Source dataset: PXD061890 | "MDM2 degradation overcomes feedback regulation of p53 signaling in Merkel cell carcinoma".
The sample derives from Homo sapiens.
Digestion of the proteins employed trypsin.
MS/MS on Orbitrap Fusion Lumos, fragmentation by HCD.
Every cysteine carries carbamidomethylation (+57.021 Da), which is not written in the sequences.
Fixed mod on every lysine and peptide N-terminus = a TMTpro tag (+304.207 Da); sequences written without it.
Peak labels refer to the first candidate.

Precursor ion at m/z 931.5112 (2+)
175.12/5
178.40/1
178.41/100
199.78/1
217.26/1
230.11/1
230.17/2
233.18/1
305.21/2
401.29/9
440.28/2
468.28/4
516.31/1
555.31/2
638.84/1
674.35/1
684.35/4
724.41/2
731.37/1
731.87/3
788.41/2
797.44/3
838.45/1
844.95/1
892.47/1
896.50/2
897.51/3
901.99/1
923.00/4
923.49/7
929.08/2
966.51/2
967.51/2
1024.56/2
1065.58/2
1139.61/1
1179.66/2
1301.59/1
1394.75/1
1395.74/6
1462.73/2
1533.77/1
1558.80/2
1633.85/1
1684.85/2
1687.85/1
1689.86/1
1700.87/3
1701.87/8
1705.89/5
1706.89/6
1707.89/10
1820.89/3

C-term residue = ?
R, that is, arginine.

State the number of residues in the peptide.
Number of residues: 13.

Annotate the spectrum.
y1: 175.12
y3: 401.29
y4: 516.31
y6: 724.41
y7: 838.45
y8: 966.51
y9: 1065.58
y12: 1394.75
b1: 468.28
b2: 555.31
b3: 684.35
b4: 797.44
b5: 896.50
b6: 1024.56
b10²⁺: 731.37
a1: 440.28
cleaved tag: 305.21
y8 13C: 967.51

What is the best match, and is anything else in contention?
  YSELVQNHADLLR (prob. 0.99)